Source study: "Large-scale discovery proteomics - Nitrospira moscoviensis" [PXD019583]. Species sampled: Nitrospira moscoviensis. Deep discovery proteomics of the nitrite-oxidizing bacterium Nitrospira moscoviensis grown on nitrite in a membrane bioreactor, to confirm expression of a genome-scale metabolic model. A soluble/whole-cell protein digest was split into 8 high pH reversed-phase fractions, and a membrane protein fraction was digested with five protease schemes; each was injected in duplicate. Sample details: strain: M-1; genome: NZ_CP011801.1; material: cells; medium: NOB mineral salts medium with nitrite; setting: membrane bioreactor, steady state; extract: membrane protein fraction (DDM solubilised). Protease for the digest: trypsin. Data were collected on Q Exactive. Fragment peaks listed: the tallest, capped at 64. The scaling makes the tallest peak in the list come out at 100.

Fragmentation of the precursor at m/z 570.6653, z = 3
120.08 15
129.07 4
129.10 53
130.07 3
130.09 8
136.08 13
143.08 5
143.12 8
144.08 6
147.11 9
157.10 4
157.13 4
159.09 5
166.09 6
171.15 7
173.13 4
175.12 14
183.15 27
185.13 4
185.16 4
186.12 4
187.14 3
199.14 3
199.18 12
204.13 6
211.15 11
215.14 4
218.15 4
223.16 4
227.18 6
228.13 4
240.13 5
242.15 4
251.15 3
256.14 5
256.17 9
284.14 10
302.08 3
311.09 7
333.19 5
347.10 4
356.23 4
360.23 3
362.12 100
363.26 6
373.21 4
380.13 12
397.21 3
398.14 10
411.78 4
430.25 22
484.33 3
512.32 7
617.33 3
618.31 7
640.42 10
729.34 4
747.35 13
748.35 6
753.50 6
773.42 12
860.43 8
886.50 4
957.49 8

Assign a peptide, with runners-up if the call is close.
IKKGGVGLPIEGMPWK, probability 99%

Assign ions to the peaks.
129.10 = y1-H2O; 430.25 = y3; 747.35 = y6; 640.42 = b7; 147.11 = y1; 130.09 = y1-NH3; 957.49 = y8; 860.43 = y7; 618.31 = y5; 753.50 = b8; 159.09 = imm. W; 333.19 = y2; 729.34 = y6-H2O; 484.33 = b5

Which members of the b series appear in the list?
b5, b7 and b8.

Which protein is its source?
Putative Cytochrome c (NITMOv2_0739, A0A0K2G8B3), residues 190 to 205.

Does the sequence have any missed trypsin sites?
Missed cleavage count: 2; located after K2 and K3.

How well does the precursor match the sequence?
Expected m/z 570.6639; deviation +2.5 ppm.